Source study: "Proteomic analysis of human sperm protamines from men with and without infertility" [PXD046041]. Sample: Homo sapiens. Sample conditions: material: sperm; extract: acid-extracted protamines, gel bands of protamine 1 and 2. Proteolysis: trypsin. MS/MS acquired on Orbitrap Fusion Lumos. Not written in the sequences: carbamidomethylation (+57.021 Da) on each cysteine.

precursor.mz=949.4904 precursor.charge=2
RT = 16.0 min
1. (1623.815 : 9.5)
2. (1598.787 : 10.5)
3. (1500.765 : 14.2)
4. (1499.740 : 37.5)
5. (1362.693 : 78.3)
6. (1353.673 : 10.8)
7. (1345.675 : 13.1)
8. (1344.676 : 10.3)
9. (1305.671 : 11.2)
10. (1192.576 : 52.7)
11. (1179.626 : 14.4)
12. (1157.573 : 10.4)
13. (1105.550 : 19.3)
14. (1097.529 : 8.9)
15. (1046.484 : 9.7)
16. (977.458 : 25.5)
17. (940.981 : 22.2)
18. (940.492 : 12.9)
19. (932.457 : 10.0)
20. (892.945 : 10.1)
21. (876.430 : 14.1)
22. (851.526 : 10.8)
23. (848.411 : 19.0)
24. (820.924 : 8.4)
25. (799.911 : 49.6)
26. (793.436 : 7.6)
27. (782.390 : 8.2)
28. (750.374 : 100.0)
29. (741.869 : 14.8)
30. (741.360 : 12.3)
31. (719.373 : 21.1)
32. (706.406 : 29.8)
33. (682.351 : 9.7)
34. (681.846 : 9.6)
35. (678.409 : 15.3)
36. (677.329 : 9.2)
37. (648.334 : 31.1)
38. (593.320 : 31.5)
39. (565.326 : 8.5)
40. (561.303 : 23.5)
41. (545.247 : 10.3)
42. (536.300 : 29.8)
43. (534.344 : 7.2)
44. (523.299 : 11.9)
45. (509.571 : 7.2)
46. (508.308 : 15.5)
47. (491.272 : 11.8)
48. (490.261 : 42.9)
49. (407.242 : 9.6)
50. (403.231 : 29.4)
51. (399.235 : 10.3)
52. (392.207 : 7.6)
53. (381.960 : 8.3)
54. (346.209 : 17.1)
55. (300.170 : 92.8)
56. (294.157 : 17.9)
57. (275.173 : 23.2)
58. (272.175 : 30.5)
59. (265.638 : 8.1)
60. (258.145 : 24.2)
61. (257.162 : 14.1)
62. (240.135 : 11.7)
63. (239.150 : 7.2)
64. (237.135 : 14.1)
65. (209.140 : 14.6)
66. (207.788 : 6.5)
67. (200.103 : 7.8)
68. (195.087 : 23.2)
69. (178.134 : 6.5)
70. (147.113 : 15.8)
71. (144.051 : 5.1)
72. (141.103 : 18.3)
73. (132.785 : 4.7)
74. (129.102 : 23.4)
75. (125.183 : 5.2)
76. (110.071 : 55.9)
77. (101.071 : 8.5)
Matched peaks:
m/z 147.113: y1 +K
m/z 275.173: y2 +Q
m/z 346.209: y3 +A
m/z 403.231: y4 +G
m/z 490.261: y5 +S
m/z 561.303: y6 +A
m/z 648.334: y7 +S
m/z 719.373: y8 +A
m/z 848.411: y9 +Q(+0.98)
m/z 977.458: y10 +E
m/z 1105.550: y11 +K
m/z 1192.576: y12 +S
m/z 1305.671: y13 +L
m/z 1362.693: y14 +G
m/z 681.846: y14(2+)
m/z 1499.740: y15 +H
m/z 750.374: y15(2+)
m/z 1598.787: y16 +V
m/z 799.911: y16(2+)
m/z 892.945: y17(2+) +W
m/z 300.170: b2 +LW
m/z 399.235: b3 +V
m/z 536.300: b4 +H
m/z 593.320: b5 +G
m/z 706.406: b6 +L
m/z 793.436: b7 +S
m/z 1179.626: b10 +KEQ(+0.98)
m/z 1623.815: b16
m/z 876.430: b17(2+) +Q
m/z 129.102: y1-H2O
m/z 257.162: y2-H2O
m/z 258.145: y2-NH3
m/z 1344.676: y14-H2O
m/z 1345.675: y14-NH3
m/z 741.360: y15-H2O(2+)
m/z 741.869: y15-NH3(2+)
m/z 272.175: a2
m/z 565.326: a5
m/z 678.409: a6
m/z 940.492: prec-H2O(2+)
m/z 940.981: prec-NH3(2+)
m/z 195.087: int(HG)
m/z 200.103: int(AQ)
m/z 209.140: int(VH-CO)
m/z 237.135: int(VH)
m/z 294.157: int(VHG)
m/z 407.242: int(VHGL)
m/z 101.071: Imm-Q
m/z 110.071: Imm-H
m/z 682.351: y14(2+) iso1
Best hit: LWVHGLSKEQ(+0.98)ASASGAQK
Posterior probability: 99%
Elemental formula: C83H132N24O27
Theoretical neutral mass: 1896.9694 Da
Mass error: -1.6 ppm
Explained intensity: 83%
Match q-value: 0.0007
Taxon: Homo sapiens
Observed mass: 1896.966 Da
Order not shown by the fragments: none